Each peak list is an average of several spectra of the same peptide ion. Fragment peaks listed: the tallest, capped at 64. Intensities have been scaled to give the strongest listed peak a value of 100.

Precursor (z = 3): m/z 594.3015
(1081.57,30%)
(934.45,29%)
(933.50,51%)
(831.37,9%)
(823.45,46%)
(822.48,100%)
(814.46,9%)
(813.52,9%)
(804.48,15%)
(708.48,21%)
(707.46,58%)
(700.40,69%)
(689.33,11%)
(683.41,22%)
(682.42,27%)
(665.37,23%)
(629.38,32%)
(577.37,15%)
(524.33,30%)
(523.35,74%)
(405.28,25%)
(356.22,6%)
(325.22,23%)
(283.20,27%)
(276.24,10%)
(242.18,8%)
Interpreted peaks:
523.35  y4
707.46  y6
822.48  y7
1081.57  y9
629.38  b7
700.40  b8
831.37  b9
276.24  y2-H2O
405.28  y3-NH3
804.48  y7-H2O
933.50  y8-NH3
283.20  b4-H2O
682.42  b8-H2O
813.52  b9-H2O
814.46  b9-NH3
524.33  y4 iso1
708.48  y6 iso1
823.45  y7 iso1
934.45  y8-NH3 iso1
Candidates:
1) AAASLTNAMQDIATQFK, highly likely
Modified residues: none; Chemical formula: C76H125N21O26S; Theoretical neutral mass: 1779.8825 Da; Bonds covered: 6 of 16; Organism: Escherichia coli

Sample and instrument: Taxon: Escherichia coli. Fragmented by HCD. Fragment masses are of low resolution, good to about 0.5 m/z.